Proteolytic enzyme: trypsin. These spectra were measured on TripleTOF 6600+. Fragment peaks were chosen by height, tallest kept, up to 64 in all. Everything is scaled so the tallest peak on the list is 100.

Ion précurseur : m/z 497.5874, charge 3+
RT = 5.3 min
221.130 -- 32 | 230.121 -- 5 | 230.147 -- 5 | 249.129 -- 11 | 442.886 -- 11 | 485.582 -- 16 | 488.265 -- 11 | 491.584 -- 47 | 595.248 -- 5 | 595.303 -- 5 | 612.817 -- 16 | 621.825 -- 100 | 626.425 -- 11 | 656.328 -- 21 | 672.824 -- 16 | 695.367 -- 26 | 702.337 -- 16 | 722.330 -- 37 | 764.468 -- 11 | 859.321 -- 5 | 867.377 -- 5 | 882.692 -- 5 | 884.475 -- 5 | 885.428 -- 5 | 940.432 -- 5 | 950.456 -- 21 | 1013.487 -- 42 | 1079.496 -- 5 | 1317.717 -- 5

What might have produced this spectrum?
TFTKEDIDEHKK [99%]

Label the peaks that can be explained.
y10 2+ 621.825, prec-H2O 3+ 491.584, y8 1013.487, b6 722.330, a2 221.130, y11 2+ 695.367, b8 950.456, y5 656.328, y10-H2O 2+ 612.817, b11 2+ 672.824, b9 1079.496